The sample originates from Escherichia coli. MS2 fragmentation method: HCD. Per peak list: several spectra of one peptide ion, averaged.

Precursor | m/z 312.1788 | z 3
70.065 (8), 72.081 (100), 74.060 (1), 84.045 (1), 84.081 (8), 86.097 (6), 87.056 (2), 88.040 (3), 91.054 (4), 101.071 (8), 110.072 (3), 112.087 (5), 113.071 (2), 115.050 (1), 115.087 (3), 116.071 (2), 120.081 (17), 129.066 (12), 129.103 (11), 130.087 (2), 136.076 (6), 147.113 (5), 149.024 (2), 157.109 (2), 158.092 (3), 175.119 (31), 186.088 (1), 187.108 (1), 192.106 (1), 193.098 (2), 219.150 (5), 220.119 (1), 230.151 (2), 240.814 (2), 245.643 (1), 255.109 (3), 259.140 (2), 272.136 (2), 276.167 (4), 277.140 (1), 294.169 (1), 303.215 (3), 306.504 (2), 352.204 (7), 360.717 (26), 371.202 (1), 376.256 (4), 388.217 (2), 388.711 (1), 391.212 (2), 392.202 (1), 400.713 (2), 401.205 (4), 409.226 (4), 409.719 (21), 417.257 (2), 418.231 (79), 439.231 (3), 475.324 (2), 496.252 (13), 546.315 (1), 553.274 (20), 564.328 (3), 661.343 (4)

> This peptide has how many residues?
Residue count: 7.

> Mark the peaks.
imm. V 72.081, imm. K-NH3 84.081, imm. N 87.056, imm. D 88.040, imm. R-NH3 112.087, imm. F 120.081, y1-H2O 157.109, y1-NH3 158.092, y1 175.119, a2 187.108, y5 3+ 240.814, internal DR 272.136, y2 303.215, parent-NH3 3+ 306.504, y5-NH3 2+ 352.204, y5 2+ 360.717, b3 371.202, y6-H2O 2+ 409.226, y6-NH3 2+ 409.719, y3 417.257, y6 2+ 418.231, y4-H2O 546.315, y4 564.328

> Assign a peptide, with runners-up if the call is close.
* VDRFNKR: 99%